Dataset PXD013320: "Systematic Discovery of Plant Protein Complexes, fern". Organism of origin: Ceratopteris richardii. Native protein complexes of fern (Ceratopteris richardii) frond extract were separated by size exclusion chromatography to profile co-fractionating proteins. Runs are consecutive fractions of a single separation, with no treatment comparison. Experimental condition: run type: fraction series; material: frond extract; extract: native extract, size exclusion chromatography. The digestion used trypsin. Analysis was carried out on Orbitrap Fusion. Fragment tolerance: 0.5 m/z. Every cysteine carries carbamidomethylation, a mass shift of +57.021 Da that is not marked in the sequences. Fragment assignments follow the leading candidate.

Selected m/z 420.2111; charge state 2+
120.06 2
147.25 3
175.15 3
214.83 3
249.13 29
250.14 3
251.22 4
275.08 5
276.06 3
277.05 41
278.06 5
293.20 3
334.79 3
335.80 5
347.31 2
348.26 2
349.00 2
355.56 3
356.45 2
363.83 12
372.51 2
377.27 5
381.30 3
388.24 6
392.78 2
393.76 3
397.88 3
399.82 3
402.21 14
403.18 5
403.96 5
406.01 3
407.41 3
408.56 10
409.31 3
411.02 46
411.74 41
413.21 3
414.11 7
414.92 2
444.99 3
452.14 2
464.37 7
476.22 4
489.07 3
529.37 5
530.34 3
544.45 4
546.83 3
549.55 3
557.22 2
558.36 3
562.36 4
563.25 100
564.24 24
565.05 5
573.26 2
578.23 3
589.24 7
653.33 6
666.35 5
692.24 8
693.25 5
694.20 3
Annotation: 476.22 is y4 | 563.25 is y5 | 692.24 is y6 | 277.05 is b2 | 578.23 is b5 | 249.13 is a2 | 411.02 is precursor-H2O++ | 564.24 is y5 13C
Suggested sequence: FESLTDK
ID confidence: 30%
Other candidates: FESVTEK [25%]
Different peptides fit this precursor.
Measured neutral mass: 838.408 Da